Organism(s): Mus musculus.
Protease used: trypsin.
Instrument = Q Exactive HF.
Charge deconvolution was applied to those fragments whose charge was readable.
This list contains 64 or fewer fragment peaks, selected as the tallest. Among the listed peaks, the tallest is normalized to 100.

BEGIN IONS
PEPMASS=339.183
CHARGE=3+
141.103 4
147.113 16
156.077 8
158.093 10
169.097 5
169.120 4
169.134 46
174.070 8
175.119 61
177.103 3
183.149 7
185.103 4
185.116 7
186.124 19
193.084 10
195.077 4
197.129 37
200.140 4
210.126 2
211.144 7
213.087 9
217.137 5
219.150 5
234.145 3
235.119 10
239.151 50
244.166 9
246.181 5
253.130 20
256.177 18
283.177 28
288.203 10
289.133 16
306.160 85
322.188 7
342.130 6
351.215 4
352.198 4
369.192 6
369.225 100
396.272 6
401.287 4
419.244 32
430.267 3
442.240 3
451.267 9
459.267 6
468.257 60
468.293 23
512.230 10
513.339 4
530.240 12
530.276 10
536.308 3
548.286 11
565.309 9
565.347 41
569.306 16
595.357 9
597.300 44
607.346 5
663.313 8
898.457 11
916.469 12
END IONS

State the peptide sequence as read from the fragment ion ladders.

A precursor at m/z 339.183 with charge 3+ means a neutral mass of 1014.527 Da.

Stepping through the y ions from the C-terminus, beginning from water plus a proton (19.018):
y1 175.119: +156.101 = R
y2 306.160: +131.041 = M
y3 419.244: +113.084 = L/I
y4 548.286: +129.042 = E
y5 663.313: +115.027 = D
y7 916.469: +253.156 = a gap that fits P + R (order open)
Step from the last y ion to MH+: 99.07 = V

b series, read from the N-terminus, starting from a proton (1.007):
b2 256.177: +255.170 = a gap that fits R + V (order open)
b4 468.257: +212.080 = a gap that fits D + P (order open)
b5 597.300: +129.043 = E
The whole peptide (MH+ - H2O) lies 400.22 above the last b ion, matching a gap, left open

From b 256.177, y 916.469 and the neutral mass: 156.10 = R
From b 256.177, y 663.313 and the neutral mass: 97.05 = P

Record: peptide VRPDEIMR, matched; mass 1014.528 Da, calculated. The steps do not tell L from I, so the letters chosen there are not shown by the ladders.

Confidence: confident, 99%
Assignments:
y1-NH3+	158.093
y1+	175.119
y3++	210.126
PD internal	213.087
b2-NH3+	239.151
b2+	256.177
y2-NH3+	289.133
y2+	306.160
PDE internal	342.130
RPD internal	369.192
y3+	419.244
b4+	468.257
y4-H2O+	530.276
y4+	548.286
a5+	569.306
b5+	597.300
y5+	663.313
y7-H2O+	898.457
y7+	916.469